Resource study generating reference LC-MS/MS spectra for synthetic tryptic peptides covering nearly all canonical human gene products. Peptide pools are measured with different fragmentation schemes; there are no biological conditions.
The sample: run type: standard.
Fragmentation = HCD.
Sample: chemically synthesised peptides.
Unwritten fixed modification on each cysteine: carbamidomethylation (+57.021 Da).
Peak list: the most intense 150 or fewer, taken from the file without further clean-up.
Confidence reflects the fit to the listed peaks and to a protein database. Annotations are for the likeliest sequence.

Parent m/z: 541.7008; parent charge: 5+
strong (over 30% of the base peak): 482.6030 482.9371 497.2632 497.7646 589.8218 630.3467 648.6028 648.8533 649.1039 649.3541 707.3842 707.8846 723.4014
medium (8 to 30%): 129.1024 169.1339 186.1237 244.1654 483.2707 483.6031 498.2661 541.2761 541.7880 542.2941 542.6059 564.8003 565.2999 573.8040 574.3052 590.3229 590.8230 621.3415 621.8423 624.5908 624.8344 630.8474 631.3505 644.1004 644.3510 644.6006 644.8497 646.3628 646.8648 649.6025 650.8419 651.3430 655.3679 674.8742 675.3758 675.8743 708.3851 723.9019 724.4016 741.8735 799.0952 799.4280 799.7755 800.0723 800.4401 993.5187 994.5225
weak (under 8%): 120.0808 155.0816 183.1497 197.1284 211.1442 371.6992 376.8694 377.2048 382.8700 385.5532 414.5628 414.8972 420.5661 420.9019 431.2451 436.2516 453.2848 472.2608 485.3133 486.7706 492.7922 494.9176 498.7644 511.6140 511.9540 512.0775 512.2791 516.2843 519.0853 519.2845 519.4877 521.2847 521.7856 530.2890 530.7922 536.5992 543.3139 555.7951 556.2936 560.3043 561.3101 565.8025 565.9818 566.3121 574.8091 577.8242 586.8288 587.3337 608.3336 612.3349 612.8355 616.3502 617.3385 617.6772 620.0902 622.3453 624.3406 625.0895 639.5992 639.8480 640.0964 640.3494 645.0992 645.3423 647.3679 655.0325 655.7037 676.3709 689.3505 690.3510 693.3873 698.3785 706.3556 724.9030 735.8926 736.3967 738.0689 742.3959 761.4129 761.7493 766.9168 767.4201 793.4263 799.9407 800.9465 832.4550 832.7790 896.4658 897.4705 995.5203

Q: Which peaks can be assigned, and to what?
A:
129.1024  y1-H2O
155.0816  internal PG
169.1339  internal PV-CO
183.1497  a2
186.1237  internal GK
197.1284  internal PV
211.1442  b2
244.1654  y2
371.6992  y6^2+
420.5661  b12^3+
420.9019  b12^3+ iso1
431.2451  y12^3+
453.2848  internal PGLGK
482.6030  y14^3+
482.9371  y14^3+ iso1
483.2707  y14^3+ iso2
483.6031  y14^3+ iso3
485.3133  y4
492.7922  b9^2+
497.2632  y9^2+
497.7646  y9^2+ iso1
498.2661  y9^2+ iso2
498.7644  y9^2+ iso3
511.6140  y15^3+
519.0853  y25^5+
519.2845  y25^5+ iso1
519.4877  y25^5+ iso2
543.3139  b10^2+
577.8242  b11-H2O^2+
586.8288  b11^2+
587.3337  b11^2+ iso1
589.8218  y11^2+
590.3229  y11^2+ iso1
590.8230  y11^2+ iso2
621.3415  b12-H2O^2+
621.8423  b12-H2O^2+ iso1
622.3453  b12-H2O^2+ iso2
630.3467  b12^2+
630.8474  b12^2+ iso1
631.3505  b12^2+ iso2
645.3423  y5
646.3628  y12^2+
646.8648  y12^2+ iso1
647.3679  y12^2+ iso2
655.0325  b20^3+
655.3679  b20^3+ iso1
655.7037  b20^3+ iso2
674.8742  y13^2+
675.3758  y13^2+ iso1
675.8743  y13^2+ iso2
676.3709  y13^2+ iso3
698.3785  b14-H2O^2+
707.3842  b14^2+
707.8846  b14^2+ iso1
708.3851  b14^2+ iso2
723.4014  y14^2+
723.9019  y14^2+ iso1
724.4016  y14^2+ iso2
724.9030  y14^2+ iso3
742.3959  y6
766.9168  y15^2+
767.4201  y15^2+ iso1
799.0952  y23^3+
799.4280  y23^3+ iso1
896.4658  y8
897.4705  y8 iso1
993.5187  y9
994.5225  y9 iso1
995.5203  y9 iso2

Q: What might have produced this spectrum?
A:
#1 IPVNAVRPHTSSPGLGKPPGPCLQPK | 99%